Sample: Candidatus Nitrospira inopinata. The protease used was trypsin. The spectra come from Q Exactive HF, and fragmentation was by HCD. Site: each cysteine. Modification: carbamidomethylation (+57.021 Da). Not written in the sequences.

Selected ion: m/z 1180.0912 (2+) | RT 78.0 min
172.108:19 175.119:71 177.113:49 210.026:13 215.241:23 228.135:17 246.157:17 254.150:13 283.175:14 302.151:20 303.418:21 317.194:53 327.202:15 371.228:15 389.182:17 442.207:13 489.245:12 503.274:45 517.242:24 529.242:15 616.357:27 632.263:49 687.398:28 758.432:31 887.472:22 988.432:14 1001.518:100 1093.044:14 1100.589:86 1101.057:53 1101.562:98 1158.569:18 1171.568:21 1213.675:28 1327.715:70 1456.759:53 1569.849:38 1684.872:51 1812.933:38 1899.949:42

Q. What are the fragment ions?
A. 175.119 [y1 +R]; 246.157 [y2 +A]; 317.194 [y3 +A]; 503.274 [y4 +W]; 616.357 [y5 +L]; 687.398 [y6 +A]; 758.432 [y7 +A]; 887.472 [y8 +E]; 1001.518 [y9 +N]; 1100.589 [y10 +V]; 1213.675 [y11 +L]; 1327.715 [y12 +N]; 1456.759 [y13 +E]; 1569.849 [y14 +L]; 1684.872 [y15 +D]; 1812.933 [y17 +GA]; 1899.949 [y18 +S]; 1101.057 [y21^2 +PGF]; 442.207 [b5-H2O]; 529.242 [b6-H2O]; 228.135 [a3]; 1171.568 [prec-NH3^2]; 302.151 [int PGF]; 327.202 [int NLV]; 389.182 [int PGFS]; 517.242 [int PGFSGA]; 1101.562 [y21^2 13C]

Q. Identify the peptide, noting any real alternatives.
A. GTPGFSGADLENLVNEAALWAAR (0.99)

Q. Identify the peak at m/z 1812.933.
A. The peak at m/z 1812.933 is y17: the last 17 residues (GADLENLVNEAALWAAR), charge 1+.

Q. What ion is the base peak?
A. m/z 1001.518 is assigned as y9, that is, the last 9 residues (NEAALWAAR), charge 1+.

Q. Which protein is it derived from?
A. ATP-dependent zinc metalloprotease FtsH (ftsH, A0A0S4KSK5), residues 354 to 376.